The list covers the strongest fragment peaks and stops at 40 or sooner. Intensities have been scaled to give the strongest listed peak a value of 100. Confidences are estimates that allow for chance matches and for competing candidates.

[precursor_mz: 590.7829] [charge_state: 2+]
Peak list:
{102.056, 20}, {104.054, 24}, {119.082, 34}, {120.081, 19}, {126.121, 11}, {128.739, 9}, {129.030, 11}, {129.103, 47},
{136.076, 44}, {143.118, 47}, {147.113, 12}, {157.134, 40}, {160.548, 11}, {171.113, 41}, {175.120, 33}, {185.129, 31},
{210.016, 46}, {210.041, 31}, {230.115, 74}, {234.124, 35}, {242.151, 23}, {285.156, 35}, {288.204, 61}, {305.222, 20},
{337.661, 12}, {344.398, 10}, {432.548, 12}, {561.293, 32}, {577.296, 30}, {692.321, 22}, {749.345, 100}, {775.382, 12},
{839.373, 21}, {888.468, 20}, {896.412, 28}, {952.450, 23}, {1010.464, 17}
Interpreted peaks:
ion	m/z
y7	749.345
y2	288.204
a2	143.118
b2	171.113
b3	285.156
y1	175.120
y5	577.296
y8	896.412
y6	692.321
imm F	120.081
y9	1010.464
y6-H2O++	337.661
ID: VANFGDSSDLR
Estimated confidence: confident
Modifications: none; Molecular formula: C49H77N15O19; Precursor mass error: -0.7 ppm; Cleavages seen: 7 of 10; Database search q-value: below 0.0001; Observed mass: 1179.551 Da

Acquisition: Material from Bacillus subtilis subsp. subtilis str. 168 was analysed. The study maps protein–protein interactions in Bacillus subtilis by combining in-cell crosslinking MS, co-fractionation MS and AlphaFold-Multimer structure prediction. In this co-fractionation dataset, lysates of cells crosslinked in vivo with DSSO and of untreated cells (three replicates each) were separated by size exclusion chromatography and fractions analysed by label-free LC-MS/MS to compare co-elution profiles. Sample conditions: strain: 168. Digestion protease: trypsin. Which instrument? Q Exactive.